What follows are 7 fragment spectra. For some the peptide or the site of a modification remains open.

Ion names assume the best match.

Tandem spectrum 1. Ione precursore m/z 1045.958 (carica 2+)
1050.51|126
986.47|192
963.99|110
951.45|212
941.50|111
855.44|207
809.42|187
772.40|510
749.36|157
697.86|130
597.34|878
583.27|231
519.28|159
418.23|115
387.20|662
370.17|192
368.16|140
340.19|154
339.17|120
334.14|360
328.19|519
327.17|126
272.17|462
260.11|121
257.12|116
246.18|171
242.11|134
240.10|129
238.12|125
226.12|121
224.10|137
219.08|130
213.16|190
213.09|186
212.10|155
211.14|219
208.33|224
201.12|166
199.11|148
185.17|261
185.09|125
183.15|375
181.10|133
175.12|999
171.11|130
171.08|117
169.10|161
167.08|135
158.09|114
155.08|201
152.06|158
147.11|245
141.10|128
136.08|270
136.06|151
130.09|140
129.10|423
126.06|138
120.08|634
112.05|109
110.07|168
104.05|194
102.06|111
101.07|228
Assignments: imm. E = 102.06 | imm. M = 104.05 | y(1)-H2O = 129.10 | y(1)-NH3 = 130.09 | y(1) = 147.11 | a(2) = 185.17 | b(2) = 213.16 | y(2) = 246.18 | b(3) = 328.19 | y(4) = 418.23 | y(5) = 519.28 | y(7) = 749.36 | y(9) = 951.45 | y(10) = 1050.51
Peptide call: VLDMQ[Deamidated]DGS[Phospho]IVAMTETGDVK as its M+1 isotope
Posterior probability: 0.80
Other candidates: VLDMQDGS[Phospho]IVAMTETGDVK as its M+2 isotope, probability 0.10
The 1 Da shift has two readings: isotope or deamidation.

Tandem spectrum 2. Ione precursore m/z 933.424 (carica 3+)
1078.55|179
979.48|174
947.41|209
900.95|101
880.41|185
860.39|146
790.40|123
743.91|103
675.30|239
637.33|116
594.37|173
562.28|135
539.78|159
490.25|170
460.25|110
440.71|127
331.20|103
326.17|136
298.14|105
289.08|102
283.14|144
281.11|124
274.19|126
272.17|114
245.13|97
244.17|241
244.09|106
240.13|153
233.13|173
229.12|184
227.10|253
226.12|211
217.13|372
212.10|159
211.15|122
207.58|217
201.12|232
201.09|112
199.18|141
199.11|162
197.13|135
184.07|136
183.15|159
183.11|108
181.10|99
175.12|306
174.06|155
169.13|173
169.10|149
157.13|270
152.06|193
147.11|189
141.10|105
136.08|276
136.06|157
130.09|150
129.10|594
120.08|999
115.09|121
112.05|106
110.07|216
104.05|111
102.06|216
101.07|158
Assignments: imm. E = 102.06 | imm. H = 110.07 | y(1)-H2O = 129.10 | y(1)-NH3 = 130.09 | y(1) = 147.11 | b(8)++ = 440.71 | b(9)++ = 490.25 | b(10)++ = 539.78 | y(5) = 562.28 | b(6) = 637.33 | b(8) = 880.41 | y(10)-H3PO4 = 947.41 | b(9) = 979.48 | b(10) = 1078.55
Peptide call: HISDIANEVVTSAEVSVSGGS[Phospho]DNEATK as its M+2 isotope
Posterior probability: 0.30
Other candidates: HISDIANEVVTSAEVSVS[Phospho]GGSDNEATK as its M+2 isotope, probability 0.25
Positional isomers that this scan does not fully resolve.

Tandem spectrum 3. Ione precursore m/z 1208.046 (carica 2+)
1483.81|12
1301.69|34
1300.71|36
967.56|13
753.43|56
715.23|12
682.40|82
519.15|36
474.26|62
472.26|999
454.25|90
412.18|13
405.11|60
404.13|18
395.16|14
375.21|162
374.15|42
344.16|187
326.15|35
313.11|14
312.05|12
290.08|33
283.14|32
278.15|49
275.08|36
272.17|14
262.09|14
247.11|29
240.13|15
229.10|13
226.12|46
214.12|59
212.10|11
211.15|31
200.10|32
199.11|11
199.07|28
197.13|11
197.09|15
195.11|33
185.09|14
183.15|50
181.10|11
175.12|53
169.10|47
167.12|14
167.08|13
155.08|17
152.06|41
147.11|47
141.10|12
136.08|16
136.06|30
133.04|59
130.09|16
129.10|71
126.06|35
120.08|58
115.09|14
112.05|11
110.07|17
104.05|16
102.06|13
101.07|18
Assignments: imm. E = 102.06 | imm. M = 104.05 | imm. F = 120.08 | y(1)-H2O = 129.10 | y(1)-NH3 = 130.09 | imm. C(cam) = 133.04 | int(AP-CO) = 141.10 | y(1) = 147.11 | int(PP-CO) = 167.12 | int(AP) = 169.10 | int(PI-CO) = 183.15 | int(PP) = 195.11 | b(2)-NH3 = 197.09 | int(PI) = 211.15 | b(2) = 214.12 | int(PM) = 229.10 | int(C[Carbamidomethyl]E-CO) = 262.09 | int(NC[Carbamidomethyl]) = 275.08 | y(2) = 278.15 | int(C[Carbamidomethyl]E) = 290.08 | int(PPM) = 326.15 | b(3) = 374.15 | y(3) = 375.21 | int(NC[Carbamidomethyl]E) = 404.13 | int(C[Carbamidomethyl]ED) = 405.11 | y(4)-H2O = 454.25 | y(4) = 472.26 | int(NC[Carbamidomethyl]ED) = 519.15 | y(6) = 682.40 | b(6)-NH3 = 715.23 | y(7) = 753.43 | y(9) = 967.56 | y(12) = 1300.71
Peptide call: VNC[Carbamidomethyl]EDNTS[Phospho]LGEFTLAPIPPMK as its M+2 isotope
Posterior probability: 0.65
Other candidates: VNC[Carbamidomethyl]EDNT[Phospho]SLGEFTLAPIPPMK as its M+2 isotope, probability 0.30
Positional isomers that this scan does not fully resolve.

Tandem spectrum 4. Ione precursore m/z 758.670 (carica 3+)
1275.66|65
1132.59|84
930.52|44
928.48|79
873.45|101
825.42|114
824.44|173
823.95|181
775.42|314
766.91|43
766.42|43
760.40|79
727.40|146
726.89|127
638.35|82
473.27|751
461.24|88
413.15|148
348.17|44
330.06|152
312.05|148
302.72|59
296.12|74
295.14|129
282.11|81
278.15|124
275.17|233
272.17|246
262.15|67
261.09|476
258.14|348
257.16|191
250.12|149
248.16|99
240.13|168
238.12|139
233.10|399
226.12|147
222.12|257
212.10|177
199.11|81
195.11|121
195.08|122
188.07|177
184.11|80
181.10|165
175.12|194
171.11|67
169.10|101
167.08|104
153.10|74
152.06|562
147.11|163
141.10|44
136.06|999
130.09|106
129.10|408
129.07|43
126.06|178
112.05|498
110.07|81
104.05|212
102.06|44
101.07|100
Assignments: imm. Q = 101.07 | imm. E = 102.06 | imm. M = 104.05 | y(1)-H2O = 129.10 | y(1)-NH3 = 130.09 | y(1) = 147.11 | a(2) = 233.10 | y(2)-H2O = 257.16 | y(2)-NH3 = 258.14 | b(2) = 261.09 | y(2) = 275.17 | y(4) = 461.24 | y(14)-H3PO4++ = 726.89 | y(14)-H3PO4++ iso1 = 727.40 | y(15)-H3PO4++ = 775.42 | y(16)-H3PO4++ = 823.95 | y(9)-H3PO4 = 928.48
Peptide call: MEST[Phospho]PPPATRVPTS[Phospho]TVADQK as its M+1 isotope
Posterior probability: 0.30
Other candidates: MEST[Phospho]PPPATRVPT[Phospho]STVADQK as its M+1 isotope, probability 0.25; MEST[Phospho]PPPATRVPTST[Phospho]VADQK as its M+1 isotope, probability 0.15; MES[Phospho]TPPPATRVPTS[Phospho]TVADQK as its M+1 isotope, probability 0.05
Positional isomers that this scan does not fully resolve.

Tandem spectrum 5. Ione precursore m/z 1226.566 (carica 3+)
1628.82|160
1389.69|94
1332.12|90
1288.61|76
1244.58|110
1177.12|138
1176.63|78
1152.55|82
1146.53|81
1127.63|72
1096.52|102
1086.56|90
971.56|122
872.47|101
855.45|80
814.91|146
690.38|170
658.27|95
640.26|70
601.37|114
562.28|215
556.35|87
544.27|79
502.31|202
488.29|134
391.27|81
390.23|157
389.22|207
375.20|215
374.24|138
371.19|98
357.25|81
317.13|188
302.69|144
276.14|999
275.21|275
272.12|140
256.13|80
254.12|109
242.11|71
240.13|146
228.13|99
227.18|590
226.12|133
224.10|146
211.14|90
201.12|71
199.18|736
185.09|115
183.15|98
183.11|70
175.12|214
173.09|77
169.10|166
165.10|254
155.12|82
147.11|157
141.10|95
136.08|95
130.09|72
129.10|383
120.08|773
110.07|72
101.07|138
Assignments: imm. Q = 101.07 | imm. F = 120.08 | y(1)-H2O = 129.10 | y(1)-NH3 = 130.09 | int(PA-CO) = 141.10 | y(1) = 147.11 | int(PA) = 169.10 | int(AT) = 173.09 | int(SP) = 185.09 | a(2) = 199.18 | b(2) = 227.18 | int(QV) = 228.13 | int(PAA) = 240.13 | int(SSP-H2O) = 254.12 | int(SSP) = 272.12 | y(2) = 275.21 | int(FQ) = 276.14 | int(VC[Carbamidomethyl]G) = 317.13 | int(VSSP) = 371.19 | b(3) = 374.24 | int(FQV) = 375.20 | int(IFQ) = 389.22 | y(3) = 390.23 | int(IFQV) = 488.29 | b(4) = 502.31 | y(5)-H2O = 544.27 | y(5) = 562.28 | b(5) = 601.37 | y(6) = 690.38 | y(16)-H3PO4++ = 814.91 | y(9)-H3PO4 = 971.56 | y(23)-H3PO4++ = 1152.55 | y(25)-H3PO4++ = 1244.58 | y(13)-H3PO4 = 1389.69 | y(16)-H3PO4 = 1628.82
Peptide call: LIFQVC[Carbamidomethyl]GVSSPSPSSESSTPAATSDDVS[Phospho]IKGDDKK as its M+1 isotope
Posterior probability: 0.98
Other candidates: none close
Matched intensity: 72%

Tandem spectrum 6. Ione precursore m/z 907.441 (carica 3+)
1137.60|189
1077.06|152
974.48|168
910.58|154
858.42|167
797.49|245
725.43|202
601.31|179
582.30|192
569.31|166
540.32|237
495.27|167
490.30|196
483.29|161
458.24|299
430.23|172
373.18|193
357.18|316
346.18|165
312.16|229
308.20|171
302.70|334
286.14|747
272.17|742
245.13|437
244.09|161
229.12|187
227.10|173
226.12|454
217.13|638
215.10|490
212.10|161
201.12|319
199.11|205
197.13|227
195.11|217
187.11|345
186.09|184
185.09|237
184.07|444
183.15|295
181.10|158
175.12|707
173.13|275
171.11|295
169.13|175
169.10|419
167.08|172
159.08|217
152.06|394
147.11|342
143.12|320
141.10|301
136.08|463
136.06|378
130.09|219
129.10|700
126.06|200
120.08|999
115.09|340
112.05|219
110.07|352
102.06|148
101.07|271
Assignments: imm. E = 102.06 | imm. F = 120.08 | y(1)-H2O = 129.10 | y(1)-NH3 = 130.09 | a(2) = 143.12 | y(1) = 147.11 | b(2) = 171.11 | y(2)-NH3 = 201.12 | b(3) = 286.14 | y(5) = 483.29 | y(6) = 540.32 | y(11)++ = 569.31 | y(8) = 725.43 | y(11) = 1137.60
Peptide call: GLDLAPPPPSPDT[Phospho]PFPWEGKGPPAAK as its M+1 isotope
Posterior probability: 0.45
Other candidates: GLDLAPPPPS[Phospho]PDTPFPWEGKGPPAAK as its M+1 isotope, probability 0.40
Positional isomers that this scan does not fully resolve.

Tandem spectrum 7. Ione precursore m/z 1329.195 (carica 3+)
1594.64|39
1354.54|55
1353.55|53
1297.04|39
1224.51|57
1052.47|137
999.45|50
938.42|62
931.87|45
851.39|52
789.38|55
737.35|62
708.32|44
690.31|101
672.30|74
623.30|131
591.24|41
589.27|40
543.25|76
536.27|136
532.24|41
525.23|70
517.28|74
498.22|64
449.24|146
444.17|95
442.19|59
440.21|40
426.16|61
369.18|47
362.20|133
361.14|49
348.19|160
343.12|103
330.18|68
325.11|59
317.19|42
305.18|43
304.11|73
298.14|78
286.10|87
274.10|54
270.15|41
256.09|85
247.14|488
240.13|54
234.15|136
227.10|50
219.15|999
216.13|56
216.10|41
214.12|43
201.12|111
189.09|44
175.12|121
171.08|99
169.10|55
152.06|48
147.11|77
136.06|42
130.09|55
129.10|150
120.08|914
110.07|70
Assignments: imm. H = 110.07 | imm. F = 120.08 | y(1)-H2O = 129.10 | y(1)-NH3 = 130.09 | y(1) = 147.11 | int(TS-H2O) = 171.08 | int(TS) = 189.09 | int(VT) = 201.12 | int(VN) = 214.12 | int(SGA) = 216.10 | y(2)-H2O = 216.13 | a(2) = 219.15 | y(2) = 234.15 | b(2) = 247.14 | int(DGT-H2O) = 256.09 | int(DGT) = 274.10 | int(TSD-H2O) = 286.10 | int(TSD) = 304.11 | y(3) = 305.18 | b(3)-H2O = 330.18 | b(3) = 348.19 | int(TSDG) = 361.14 | y(4) = 362.20 | y(8)++ = 369.18 | y(5) = 449.24 | b(5)-H2O = 532.24 | y(6) = 536.27 | b(6)-H2O = 589.27 | y(7) = 623.30 | b(7)-H2O = 690.31 | b(7) = 708.32 | y(8) = 737.35 | b(8)-H2O = 789.38 | y(9) = 851.39 | y(19)-H3PO4++ = 931.87 | y(10) = 938.42 | b(10) = 1052.47 | y(13) = 1224.51 | y(14) = 1353.55 | y(14) iso1 = 1354.54 | y(17)-H3PO4 = 1594.64
Peptide call: FVTSDGTVNMQDSAIDDEVHMS[Phospho]GDEGDNSNNSSSGASK as its M+1 isotope
Posterior probability: 0.85
Other candidates: FVTSDGTVNMQDS[Phospho]AIDDEVHMSGDEGDNSNNSSSGASK as its M+1 isotope, probability 0.05
Positional isomers that this scan does not fully resolve.
Matched intensity: 79%

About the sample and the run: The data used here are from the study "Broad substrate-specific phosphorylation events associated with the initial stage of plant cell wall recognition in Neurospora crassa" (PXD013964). Organism(s): Neurospora crassa. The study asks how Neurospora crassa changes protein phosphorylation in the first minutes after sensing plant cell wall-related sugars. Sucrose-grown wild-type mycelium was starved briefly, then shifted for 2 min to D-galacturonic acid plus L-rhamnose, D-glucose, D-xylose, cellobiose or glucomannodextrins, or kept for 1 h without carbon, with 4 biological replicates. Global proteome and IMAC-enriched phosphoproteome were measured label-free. Sample details: strain: FGSC 2489; genotype: wild type; medium: Vogel's salts, pre-grown on 2% sucrose; treatment: glucomannodextrins; dose: 2 mM; time: 2 minute; extract: IMAC phosphopeptide enrichment. The digesting enzyme was trypsin. The spectra were recorded on Q Exactive.